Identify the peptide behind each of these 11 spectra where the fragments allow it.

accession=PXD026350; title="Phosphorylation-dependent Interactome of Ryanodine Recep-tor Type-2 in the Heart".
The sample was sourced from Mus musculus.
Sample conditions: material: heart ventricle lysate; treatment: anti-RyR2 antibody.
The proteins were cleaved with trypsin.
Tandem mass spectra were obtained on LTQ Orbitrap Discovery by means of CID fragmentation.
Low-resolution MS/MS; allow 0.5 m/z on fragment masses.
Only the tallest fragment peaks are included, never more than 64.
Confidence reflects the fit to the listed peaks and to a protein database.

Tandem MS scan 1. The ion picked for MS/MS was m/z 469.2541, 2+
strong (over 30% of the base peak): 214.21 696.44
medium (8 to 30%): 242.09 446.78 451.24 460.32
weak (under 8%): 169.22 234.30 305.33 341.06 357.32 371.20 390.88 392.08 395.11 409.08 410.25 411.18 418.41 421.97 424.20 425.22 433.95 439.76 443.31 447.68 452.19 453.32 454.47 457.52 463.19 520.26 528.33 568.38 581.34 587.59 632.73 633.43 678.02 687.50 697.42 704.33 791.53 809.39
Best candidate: (cam)-ALDYIASK
Est. probability: 0.65
Alternatives: none
Matched peaks:
696.44  y6
214.21  a2
242.09  b2
460.32  p-H2O^2
581.34  y5
809.39  y7
357.32  b3
305.33  y3
697.42  y6+i
704.33  b6
633.43  b5
234.30  y2
418.41  y4

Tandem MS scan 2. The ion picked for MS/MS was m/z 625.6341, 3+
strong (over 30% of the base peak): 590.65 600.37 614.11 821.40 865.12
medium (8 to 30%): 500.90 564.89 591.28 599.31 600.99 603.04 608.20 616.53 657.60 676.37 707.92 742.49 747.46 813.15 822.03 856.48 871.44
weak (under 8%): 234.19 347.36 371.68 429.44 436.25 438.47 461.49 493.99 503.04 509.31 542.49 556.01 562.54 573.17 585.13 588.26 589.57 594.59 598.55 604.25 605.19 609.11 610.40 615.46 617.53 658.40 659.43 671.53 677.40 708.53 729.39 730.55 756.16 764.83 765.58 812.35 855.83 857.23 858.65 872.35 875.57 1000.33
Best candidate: (cam)-RQAEEAEEQANTNLSK
Est. probability: 0.60
Alternatives: none
Matched peaks:
600.37  b10^2
821.40  b14^2
865.12  b15^2
564.89  b9^2
707.92  b12^2
500.90  b8^2
603.04  y11^2
676.37  y6
747.46  y7
871.44  b7
742.49  b6
657.60  b11^2
591.28  b10-H2O^2
436.25  b7^2
234.19  y2
875.57  y8
729.39  y7-H2O
677.40  y6+i
347.36  y3
872.35  b7+i
438.47  y8^2
371.68  b6^2

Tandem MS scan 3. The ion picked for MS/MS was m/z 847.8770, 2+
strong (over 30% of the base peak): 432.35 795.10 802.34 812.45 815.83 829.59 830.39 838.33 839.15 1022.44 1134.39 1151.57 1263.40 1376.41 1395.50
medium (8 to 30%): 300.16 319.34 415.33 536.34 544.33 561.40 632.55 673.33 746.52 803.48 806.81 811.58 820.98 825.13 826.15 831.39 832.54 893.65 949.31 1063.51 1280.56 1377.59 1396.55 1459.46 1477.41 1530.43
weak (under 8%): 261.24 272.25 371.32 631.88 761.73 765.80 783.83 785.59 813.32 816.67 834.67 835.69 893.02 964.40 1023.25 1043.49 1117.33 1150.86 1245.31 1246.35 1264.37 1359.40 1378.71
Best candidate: (cam)-LEDEEEM(ox)NAELTAK
Est. probability: 0.75
Alternatives: none
Matched peaks:
1395.50  y12
802.34  b6
1376.41  b11
1263.40  b10
1134.39  b9
1151.57  y10
1022.44  y9
432.35  y4
1477.41  b12
803.48  b6+i
561.40  y5
319.34  y3
746.52  y7
1280.56  y11
893.65  y8
673.33  b5
1377.59  b11+i
544.33  b4
632.55  y6
949.31  b7
1459.46  b12-H2O
1063.51  b8
300.16  b2
1396.55  y12+i
415.33  b3 or y4-NH3
1359.40  b11-NH3
1117.33  b9-NH3
1246.35  b10-NH3
631.88  y11-H2O^2
272.25  a2
1264.37  b10+i
1245.31  b10-H2O
1023.25  y9+i

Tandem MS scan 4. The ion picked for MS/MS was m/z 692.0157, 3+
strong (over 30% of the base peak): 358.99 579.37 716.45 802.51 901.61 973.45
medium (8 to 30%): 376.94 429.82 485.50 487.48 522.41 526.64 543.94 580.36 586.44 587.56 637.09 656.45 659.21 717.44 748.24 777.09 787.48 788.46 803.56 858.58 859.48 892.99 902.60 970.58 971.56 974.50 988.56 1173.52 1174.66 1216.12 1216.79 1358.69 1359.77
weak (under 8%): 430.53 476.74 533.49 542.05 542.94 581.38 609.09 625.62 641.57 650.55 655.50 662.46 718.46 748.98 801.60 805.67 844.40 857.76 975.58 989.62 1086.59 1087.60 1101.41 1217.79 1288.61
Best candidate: RISQTSQ(deam)VSIDAAHGYSPR
Est. probability: 0.90
Alternatives: none
Matched peaks:
579.37  y5
716.45  y6
358.99  y6^2
802.51  b7
973.45  y9
901.61  b8
858.58  y8 or b16^2
580.36  y5+i
787.48  y7
1358.69  b13
717.44  y6+i
777.09  b15^2
587.56  y11^2
788.46  y7+i
974.50  y9+i
902.60  b8+i
1359.77  b13+i
637.09  y12^2
970.58  b9-H2O
522.41  y4
988.56  b9
429.82  y8^2
1173.52  y11
586.44  b5
803.56  b7+i
892.99  b17-H2O^2
487.48  y9^2
656.45  b6-NH3
1216.79  b11
485.50  b4
543.94  y10^2
1174.66  y11+i
655.50  b6-H2O
1217.79  b11+i
609.09  b11^2
1086.59  y10
989.62  b9+i

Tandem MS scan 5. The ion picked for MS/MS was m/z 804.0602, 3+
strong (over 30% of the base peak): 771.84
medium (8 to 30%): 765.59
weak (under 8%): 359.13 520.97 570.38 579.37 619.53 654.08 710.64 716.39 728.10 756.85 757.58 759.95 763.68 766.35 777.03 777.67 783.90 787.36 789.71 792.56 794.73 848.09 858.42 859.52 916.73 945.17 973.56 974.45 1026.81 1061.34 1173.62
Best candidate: TRRIS(ph)QTSQVSIDAAHGYSPR
Est. probability: 0.45
Alternatives: TRRISQTS(ph)QVSIDAAHGYSPR (prob. 0.25); T(ph)RRISQTSQVSIDAAHGYSPR (prob. 0.15); TRRISQT(ph)SQVSIDAAHGYSPR (prob. 0.05)
Matched peaks, taking the likeliest candidate:
771.84  p-H3PO4^3
728.10  b13-H3PO4^2
848.09  b15^2
916.73  b16^2
579.37  y5
716.39  y6
1026.81  b18^2
777.03  b13^2
973.56  y9
858.42  y8
1173.62  y11
974.45  y9+i
859.52  y8+i

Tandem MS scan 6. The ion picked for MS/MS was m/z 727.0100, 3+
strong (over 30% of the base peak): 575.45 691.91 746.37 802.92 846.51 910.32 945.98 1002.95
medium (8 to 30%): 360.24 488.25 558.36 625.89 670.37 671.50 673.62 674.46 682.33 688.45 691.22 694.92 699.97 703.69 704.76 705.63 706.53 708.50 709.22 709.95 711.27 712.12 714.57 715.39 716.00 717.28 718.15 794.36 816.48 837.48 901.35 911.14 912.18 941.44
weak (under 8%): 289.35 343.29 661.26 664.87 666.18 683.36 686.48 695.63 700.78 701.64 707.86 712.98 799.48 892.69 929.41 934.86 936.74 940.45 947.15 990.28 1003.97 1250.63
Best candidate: (cam)-KM(ox)EGDLNEMEIQLSQANR
Est. probability: 0.70
Alternatives: none
Matched peaks:
802.92  b13^2
945.98  b16^2
1002.95  b17^2
910.32  b15^2
575.45  y5
846.51  b14^2
746.37  b12^2
717.28  y12^2
682.33  b11^2
688.45  y6
360.24  y3
488.25  y4
625.89  b10^2
558.36  y5-NH3
673.62  b11-H2O^2
837.48  b14-H2O^2
670.37  y6-H2O
816.48  y7
1250.63  b10
289.35  y2
799.48  y7-NH3
343.29  y3-NH3
707.86  y12-H2O^2
990.28  b8
929.41  y8

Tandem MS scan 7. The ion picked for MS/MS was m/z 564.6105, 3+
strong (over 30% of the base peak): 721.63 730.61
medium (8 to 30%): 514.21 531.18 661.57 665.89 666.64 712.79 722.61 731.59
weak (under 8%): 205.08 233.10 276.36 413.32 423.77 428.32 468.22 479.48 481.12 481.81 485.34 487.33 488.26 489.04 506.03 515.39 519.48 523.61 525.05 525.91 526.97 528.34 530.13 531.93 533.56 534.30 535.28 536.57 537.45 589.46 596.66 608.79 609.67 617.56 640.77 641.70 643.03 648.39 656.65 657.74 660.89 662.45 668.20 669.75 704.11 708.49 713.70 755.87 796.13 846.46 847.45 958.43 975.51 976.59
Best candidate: TMENLKQ(deam)GQFTHTR
Est. probability: 0.75
Alternatives: TMENLKQGQ(deam)FTHTR (prob. 0.20)
Matched peaks, taking the likeliest candidate:
730.61  y12^2
721.63  y12-H2O^2
665.89  y11^2
514.21  y4
531.18  y13^3
661.57  y5
413.32  y3
205.08  a2
608.79  y10^2
796.13  y13^2
975.51  y8
515.39  y4+i
662.45  y5+i
233.10  b2
976.59  y8+i

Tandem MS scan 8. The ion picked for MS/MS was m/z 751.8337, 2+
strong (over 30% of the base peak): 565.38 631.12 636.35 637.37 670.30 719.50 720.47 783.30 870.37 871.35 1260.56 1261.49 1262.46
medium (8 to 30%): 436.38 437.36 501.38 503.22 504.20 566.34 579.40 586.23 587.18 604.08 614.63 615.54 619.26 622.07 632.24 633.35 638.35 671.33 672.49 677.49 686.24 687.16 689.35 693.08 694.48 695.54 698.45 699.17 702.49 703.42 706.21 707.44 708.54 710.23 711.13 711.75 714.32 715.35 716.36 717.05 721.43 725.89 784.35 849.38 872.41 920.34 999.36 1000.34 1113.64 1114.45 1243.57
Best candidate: IQFN(deam)ESFAEM(ox)NR
Est. probability: 0.60
Alternatives: IQFNESFAEM(ox)N(deam)R (prob. 0.15); IQ(deam)FNESFAEM(ox)NR (prob. 0.15)
Matched peaks, taking the likeliest candidate:
870.37  y7
1261.49  y10
720.47  b6
636.35  y5
871.35  y7+i
783.30  y6
565.38  y4
631.12  y10^2
1262.46  y10+i
637.37  y5+i
784.35  y6+i
999.36  y8
1114.45  y9
436.38  y3
721.43  b6+i
1000.34  y8+i
920.34  b8-H2O
849.38  b7-H2O
504.20  b4
619.26  y5-NH3

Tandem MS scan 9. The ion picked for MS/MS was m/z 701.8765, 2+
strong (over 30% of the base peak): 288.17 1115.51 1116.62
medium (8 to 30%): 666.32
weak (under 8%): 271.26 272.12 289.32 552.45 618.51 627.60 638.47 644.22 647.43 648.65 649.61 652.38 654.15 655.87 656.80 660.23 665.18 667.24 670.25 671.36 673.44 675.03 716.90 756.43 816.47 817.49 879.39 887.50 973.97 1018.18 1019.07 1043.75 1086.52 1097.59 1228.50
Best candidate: (cam)-LEAQTRPFDIR
Est. probability: 0.40
Alternatives: none
Matched peaks:
1115.51  b9
1116.62  b9+i
288.17  y2
552.45  y9^2
647.43  y5
756.43  b6
271.26  y2-NH3

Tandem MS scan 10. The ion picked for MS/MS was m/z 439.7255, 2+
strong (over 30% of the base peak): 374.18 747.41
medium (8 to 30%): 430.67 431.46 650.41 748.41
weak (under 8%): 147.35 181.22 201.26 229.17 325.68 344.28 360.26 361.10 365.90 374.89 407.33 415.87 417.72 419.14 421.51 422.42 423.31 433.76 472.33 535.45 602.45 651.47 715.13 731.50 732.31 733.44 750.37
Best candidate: MPN(deam)QFLK
Est. probability: 0.95
Alternatives: none
Matched peaks:
747.41  y6
374.18  y6^2
650.41  y5
748.41  y6+i
430.67  p-H2O^2
732.31  b6
535.45  y4
651.47  y5+i
344.28  b3
733.44  b6+i

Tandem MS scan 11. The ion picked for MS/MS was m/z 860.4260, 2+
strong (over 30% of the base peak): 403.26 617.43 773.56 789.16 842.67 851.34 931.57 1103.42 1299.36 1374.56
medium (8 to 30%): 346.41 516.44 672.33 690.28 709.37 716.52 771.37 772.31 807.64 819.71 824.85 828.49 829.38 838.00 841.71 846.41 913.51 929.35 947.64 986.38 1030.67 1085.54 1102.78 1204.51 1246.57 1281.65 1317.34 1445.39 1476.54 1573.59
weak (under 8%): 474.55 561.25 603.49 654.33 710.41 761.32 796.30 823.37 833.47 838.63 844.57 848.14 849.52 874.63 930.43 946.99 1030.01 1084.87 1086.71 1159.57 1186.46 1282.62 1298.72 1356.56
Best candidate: (cam)-SVDDSEVGTGVTIGAQK
Est. probability: 0.70
Alternatives: none
Matched peaks:
931.57  y10
851.34  p-H2O^2
617.43  y6
789.16  b7
1103.42  b11
403.26  y4
773.56  y8
1374.56  b14
1030.67  y11
690.28  b6
1204.51  b12
1476.54  y15
913.51  y10-H2O
672.33  b6-H2O
516.44  y5
1573.59  b16
929.35  b9-H2O
346.41  y3
716.52  y7
771.37  b7-H2O
1246.57  y13
947.64  b9
986.38  b10-H2O
846.41  b8
828.49  b8-H2O
1085.54  b11-H2O
1186.46  b12-H2O
874.63  y9
1159.57  y12
761.32  a7
1356.56  b14-H2O
561.25  b5
1086.71  b11-H2O+i
930.43  b9-H2O+i